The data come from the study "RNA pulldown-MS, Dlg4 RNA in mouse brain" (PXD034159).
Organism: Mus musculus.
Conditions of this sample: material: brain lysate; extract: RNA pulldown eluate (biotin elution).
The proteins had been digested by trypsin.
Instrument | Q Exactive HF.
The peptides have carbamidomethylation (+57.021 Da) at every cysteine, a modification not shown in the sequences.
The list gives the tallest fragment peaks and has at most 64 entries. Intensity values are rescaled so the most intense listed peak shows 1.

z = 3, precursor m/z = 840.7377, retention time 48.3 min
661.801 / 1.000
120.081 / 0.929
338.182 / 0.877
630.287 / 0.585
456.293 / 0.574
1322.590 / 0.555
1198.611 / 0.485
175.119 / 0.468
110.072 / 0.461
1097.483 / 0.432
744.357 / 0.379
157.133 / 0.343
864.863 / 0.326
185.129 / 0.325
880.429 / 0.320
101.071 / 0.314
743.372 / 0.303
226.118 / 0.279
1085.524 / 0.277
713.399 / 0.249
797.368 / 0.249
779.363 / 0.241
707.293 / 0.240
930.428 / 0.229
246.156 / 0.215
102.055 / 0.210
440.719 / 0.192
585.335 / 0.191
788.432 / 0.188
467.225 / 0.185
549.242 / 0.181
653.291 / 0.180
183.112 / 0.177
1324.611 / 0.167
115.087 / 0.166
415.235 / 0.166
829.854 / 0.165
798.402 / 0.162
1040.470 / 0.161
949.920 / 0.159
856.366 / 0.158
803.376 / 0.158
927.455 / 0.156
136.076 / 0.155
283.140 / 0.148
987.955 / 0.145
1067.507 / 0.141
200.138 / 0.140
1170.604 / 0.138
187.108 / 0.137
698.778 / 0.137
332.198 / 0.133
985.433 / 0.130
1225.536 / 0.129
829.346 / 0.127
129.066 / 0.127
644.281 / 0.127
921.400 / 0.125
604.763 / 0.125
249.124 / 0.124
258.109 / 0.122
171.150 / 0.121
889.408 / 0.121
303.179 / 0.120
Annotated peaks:
- immonium Q, 101.071
- immonium E, 102.055
- immonium H, 110.072
- immonium F, 120.081
- immonium Y, 136.076
- a2, 157.133
- y1, 175.119
- b2, 185.129
- internal PQ, 226.118
- internal FT, 249.124
- internal PQG, 283.140
- b3, 332.198
- y2, 338.182
- b4-H2O, 415.235
- y6(2+), 440.719
- y3, 467.225
- y8(2+), 549.242
- y9-NH3(2+), 604.763
- y4, 630.287
- y10-NH3(2+), 653.291
- y10(2+), 661.801
- y5, 743.372
- y19(3+), 779.363
- y13(2+), 797.368
- y6, 880.429
- b8, 927.455
- y15(2+), 930.428
- y7, 1040.470
- b10-H2O, 1067.507
- b10, 1085.524
- y8, 1097.483
- b11, 1198.611
- y9, 1225.536
- y10, 1322.590
Call: LAFTLDHETGLPQGCHIYEYR
ID confidence: 0.99
Next best: none in contention
Modified residues: only the fixed ones
Elemental formula: C113H166N30O34S
Calculated mass: 2519.1903 Da
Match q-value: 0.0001